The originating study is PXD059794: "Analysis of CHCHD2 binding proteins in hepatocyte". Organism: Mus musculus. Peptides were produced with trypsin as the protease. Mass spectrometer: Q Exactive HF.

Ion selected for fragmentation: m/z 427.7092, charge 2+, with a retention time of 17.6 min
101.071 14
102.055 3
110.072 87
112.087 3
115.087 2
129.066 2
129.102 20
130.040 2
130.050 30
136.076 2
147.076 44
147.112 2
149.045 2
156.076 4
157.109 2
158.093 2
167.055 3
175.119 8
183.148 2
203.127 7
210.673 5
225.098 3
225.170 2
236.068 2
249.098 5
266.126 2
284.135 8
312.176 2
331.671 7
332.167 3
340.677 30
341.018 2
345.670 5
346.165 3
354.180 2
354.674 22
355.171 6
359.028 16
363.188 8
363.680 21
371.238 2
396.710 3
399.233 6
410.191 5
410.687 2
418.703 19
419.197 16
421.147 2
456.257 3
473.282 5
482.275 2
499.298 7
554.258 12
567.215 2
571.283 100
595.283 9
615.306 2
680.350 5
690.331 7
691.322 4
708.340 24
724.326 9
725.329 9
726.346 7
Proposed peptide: RIEGDHQ
P(correct): 80%
Other possibilities: RLEGDHQ (15%)
Mass alone cannot separate the I and L versions.
Peak identities for the first candidate:
ion	m/z
b5	571.283
immonium H	110.072
y1	147.076
y1-NH3	130.050
b6	708.340
b6^2+	354.674
p-H2O^2+	418.703
p-NH3^2+	419.197
immonium Q	101.071
b5-NH3	554.258
y2	284.135
b6-H2O	690.331
b3	399.233
b6-H2O^2+	345.670
a6	680.350
b6-NH3	691.322
immonium E	102.055
b4	456.257
immonium R-NH3	112.087
b6-NH3^2+	346.165
a3	371.238
y1-H2O	129.066
y2-H2O	266.126
y5-H2O	567.215